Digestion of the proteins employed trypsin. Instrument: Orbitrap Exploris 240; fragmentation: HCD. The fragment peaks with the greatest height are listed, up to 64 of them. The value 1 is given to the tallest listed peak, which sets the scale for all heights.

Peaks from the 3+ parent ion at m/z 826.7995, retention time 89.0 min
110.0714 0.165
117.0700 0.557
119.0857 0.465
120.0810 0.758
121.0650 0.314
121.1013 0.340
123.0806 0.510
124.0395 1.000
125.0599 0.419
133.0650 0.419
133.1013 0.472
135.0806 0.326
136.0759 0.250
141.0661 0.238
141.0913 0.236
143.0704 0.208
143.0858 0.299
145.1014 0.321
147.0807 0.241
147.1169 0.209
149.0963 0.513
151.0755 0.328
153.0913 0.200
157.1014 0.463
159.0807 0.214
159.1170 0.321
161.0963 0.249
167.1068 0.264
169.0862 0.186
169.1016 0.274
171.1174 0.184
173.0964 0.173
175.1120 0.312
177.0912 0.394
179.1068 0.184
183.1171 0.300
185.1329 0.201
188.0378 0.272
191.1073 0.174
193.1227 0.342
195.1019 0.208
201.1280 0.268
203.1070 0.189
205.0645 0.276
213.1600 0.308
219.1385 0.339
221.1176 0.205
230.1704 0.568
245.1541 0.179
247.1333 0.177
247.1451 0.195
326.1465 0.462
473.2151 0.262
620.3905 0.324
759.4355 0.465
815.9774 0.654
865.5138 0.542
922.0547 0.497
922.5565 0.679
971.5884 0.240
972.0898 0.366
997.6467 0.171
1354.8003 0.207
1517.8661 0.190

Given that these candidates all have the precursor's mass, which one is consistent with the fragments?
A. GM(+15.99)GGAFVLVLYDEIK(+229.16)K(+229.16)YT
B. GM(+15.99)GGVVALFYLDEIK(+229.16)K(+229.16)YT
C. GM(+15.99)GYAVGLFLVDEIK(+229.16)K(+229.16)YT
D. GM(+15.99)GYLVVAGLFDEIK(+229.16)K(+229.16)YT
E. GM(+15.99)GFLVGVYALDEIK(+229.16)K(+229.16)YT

GM(+15.99)GGAFVLVLYDEIK(+229.16)K(+229.16)YT, candidate A.

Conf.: secure, 99%
Interpreted peaks: 120.0810 [imm(F)]; 136.0759 [imm(Y)]; 141.0661 [b(2)-CH4SO]; 205.0645 [b(2)]; 230.1704 [tag ion]; 326.1465 [b(5)-CH4SO]; 473.2151 [b(6)-CH4SO]; 620.3905 [y(6)++]; 759.4355 [y(8)++]; 815.9774 [y(9)++]; 865.5138 [y(10)++]; 922.0547 [y(11)++]; 922.5565 [y(11)++ M+1]; 971.5884 [y(12)++]; 972.0898 [y(12)++ M+1]; 997.6467 [y(4)]; 1354.8003 [y(7)]; 1517.8661 [y(8)]